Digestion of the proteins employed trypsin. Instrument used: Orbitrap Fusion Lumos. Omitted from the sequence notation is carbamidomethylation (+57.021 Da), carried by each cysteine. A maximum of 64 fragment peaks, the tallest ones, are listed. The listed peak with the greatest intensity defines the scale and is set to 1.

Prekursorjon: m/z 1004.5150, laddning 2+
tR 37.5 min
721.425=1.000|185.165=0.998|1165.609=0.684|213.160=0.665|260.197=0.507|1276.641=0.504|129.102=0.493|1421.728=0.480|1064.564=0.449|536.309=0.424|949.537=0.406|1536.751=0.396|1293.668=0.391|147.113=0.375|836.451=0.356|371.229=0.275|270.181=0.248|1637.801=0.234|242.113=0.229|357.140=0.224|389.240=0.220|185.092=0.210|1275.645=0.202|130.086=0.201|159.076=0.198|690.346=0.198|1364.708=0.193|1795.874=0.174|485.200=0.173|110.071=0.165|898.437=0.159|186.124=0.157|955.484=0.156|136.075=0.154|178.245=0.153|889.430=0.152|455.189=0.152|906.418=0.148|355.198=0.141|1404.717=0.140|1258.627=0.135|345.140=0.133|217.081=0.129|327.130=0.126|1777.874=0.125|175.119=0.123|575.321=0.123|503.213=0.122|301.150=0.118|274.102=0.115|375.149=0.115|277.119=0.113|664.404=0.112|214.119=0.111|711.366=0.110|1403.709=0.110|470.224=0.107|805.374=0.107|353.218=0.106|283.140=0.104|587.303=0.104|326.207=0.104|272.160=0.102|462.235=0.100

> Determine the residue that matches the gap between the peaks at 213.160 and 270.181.
Gap 57.021: glycine (G), residue mass 57.021.

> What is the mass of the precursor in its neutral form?
Multiplying (m/z − 1.00728) by 2 gives a neutral mass of 2007.015 Da.

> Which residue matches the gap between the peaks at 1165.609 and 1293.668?
Peak-to-peak difference 128.059; matches glutamine (Q), residue mass 128.059.

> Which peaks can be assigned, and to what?
129.102: y1-18, 130.086: y1-17, 147.113: y1, 159.076: GT internal, 185.165: a2, 186.124: GK internal, 213.160: b2, 217.081: TD internal, 260.197: y2, 270.181: b3, 272.160: LGT internal, 274.102: TDG internal, 277.119: FE internal, 283.140: AQT-18 internal, 301.150: AQT internal, 327.130: QTD-18 internal, 345.140: QTD internal, 353.218: b4-18, 371.229: b4, 375.149: GTTD internal, 389.240: y3, 462.235: GKFE internal, 536.309: y4, 587.303: b6, 664.404: y5, 711.366: y13^2, 721.425: y6, 836.451: y7, 889.430: y17-18^2, 898.437: y17^2, 949.537: y8, 1064.564: y9, 1165.609: y10, 1276.641: y11-17, 1293.668: y11, 1364.708: y12, 1403.709: y13-18, 1404.717: y13-18 isotope, 1421.728: y13, 1536.751: y14, 1637.801: y15, 1777.874: y17-18, 1795.874: y17

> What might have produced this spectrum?
VLGTTDGAQTDLDGKFELK - 99%

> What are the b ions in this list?
b2, b3, b4 and b6.

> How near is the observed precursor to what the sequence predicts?
The calculated m/z is 1004.5153, so the error is -0.3 ppm.

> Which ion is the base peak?
Identity of m/z 721.425: y6 - the last 6 residues (GKFELK), charge 1+.

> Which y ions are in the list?
y1, y2, y3, y4, y5, y6, y7, y8, y9, y10, y11, y12, y13, y14, y15 and y17.